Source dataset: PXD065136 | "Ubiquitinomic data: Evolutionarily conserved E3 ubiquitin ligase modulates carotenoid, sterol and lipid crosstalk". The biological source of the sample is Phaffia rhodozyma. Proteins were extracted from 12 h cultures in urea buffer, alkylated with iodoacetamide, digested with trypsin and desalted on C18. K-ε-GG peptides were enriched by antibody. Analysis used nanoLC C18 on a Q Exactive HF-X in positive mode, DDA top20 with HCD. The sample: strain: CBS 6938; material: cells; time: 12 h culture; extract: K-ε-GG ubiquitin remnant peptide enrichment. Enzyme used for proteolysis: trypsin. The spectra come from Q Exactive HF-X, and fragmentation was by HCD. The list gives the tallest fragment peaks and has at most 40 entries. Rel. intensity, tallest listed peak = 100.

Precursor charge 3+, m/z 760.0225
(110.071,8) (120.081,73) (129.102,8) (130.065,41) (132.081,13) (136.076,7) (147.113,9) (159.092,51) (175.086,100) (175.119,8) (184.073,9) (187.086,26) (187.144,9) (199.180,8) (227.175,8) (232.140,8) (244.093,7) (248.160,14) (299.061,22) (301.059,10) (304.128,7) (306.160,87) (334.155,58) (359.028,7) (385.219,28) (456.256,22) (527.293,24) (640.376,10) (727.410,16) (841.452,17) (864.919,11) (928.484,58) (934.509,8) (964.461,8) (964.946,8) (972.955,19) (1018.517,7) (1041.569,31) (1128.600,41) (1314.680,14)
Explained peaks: y1+ +K 147.113; y2+ +T 248.160; y3+ +H 385.219; y4+ +A 456.256; y5+ +A 527.293; y6+ +L 640.376; y7+ +S 727.410; y8+ +N 841.452; y9+ +S 928.484; y10+ +L 1041.569; y11+ +S 1128.600; y12+ +W 1314.680; y17++ 864.919; y19++ +SE 972.955; b2+ +FW 334.155; y1-H2O+ 129.102; a2+ 306.160; EGG internal 244.093; H immonium 110.071; F immonium 120.081; W immonium 159.092
Best candidate: FWSEGGEGNWSLSNSLAAHTK, 0.99
Elemental formula: C101H144N28O33; Share of listed intensity explained: 66%; Bond coverage: 14 of 20; Observed mass: 2277.046 Da; Order taken from the database: F1-W2, S3-E4, G5-N9